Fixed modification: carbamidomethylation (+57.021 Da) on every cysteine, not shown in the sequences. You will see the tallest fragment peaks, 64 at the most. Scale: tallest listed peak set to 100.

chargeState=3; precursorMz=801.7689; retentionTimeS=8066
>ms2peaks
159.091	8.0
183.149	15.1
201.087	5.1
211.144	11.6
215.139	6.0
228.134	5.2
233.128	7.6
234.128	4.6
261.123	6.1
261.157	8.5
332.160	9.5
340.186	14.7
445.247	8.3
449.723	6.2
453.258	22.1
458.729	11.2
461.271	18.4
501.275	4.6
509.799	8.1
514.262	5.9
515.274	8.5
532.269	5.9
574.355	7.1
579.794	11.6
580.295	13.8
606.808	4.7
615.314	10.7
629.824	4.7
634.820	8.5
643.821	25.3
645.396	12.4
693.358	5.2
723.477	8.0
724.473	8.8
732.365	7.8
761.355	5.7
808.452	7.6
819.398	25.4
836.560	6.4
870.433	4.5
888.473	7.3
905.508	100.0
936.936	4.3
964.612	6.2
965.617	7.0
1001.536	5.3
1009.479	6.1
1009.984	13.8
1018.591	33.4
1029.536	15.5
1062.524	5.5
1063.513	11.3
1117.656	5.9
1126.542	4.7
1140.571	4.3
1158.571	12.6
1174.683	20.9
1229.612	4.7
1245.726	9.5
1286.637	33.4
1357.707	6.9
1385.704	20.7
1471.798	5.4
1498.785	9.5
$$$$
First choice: ELREGFSPLEAGVLPYAISLNK
P(correct): 99%
Modifications: none
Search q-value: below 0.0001
From protein: Folate-binding protein YgfZ (aq_2004, O67807)
Location: 42-63
Order taken from the database: E1-F6, S19-L20, N21-K22
Explained peaks: {"261.157": "y2", "461.271": "y4", "574.355": "y5", "645.396": "y6", "808.452": "y7", "905.508": "y8", "453.258": "y8++", "1018.591": "y9", "509.799": "y9++", "1117.656": "y10", "1174.683": "y11", "1245.726": "y12", "732.365": "b6", "819.398": "b7", "458.729": "b8++", "1029.536": "b9", "515.274": "b9++", "1158.571": "b10", "579.794": "b10++", "1229.612": "b11", "615.314": "b11++", "1286.637": "b12", "643.821": "b12++", "1385.704": "b13", "693.358": "b13++", "1498.785": "b14", "888.473": "y8-NH3", "449.723": "b8-H2O++", "1140.571": "b10-H2O", "634.820": "b12-H2O++", "215.139": "a2", "1001.536": "a9", "1357.707": "a13", "183.149": "int. PL-CO", "201.087": "int. EA", "211.144": "int. PL", "228.134": "int. LN", "233.128": "int. PY-CO", "261.123": "int. PY", "332.160": "int. FSP", "340.186": "int. PLE", "445.247": "int. FSPL", "580.295": "b10++ M+1"}

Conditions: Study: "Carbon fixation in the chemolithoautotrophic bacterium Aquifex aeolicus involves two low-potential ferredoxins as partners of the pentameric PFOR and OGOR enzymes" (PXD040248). Organism of origin: Aquifex aeolicus. Sample details: strain: VF5; material: cells; medium: SME mineral medium with H2/CO2 and thiosulfate; time: late exponential phase; extract: soluble fraction. Protein cleavage by trypsin. Acquisition details: instrument Q Exactive, fragmentation HCD.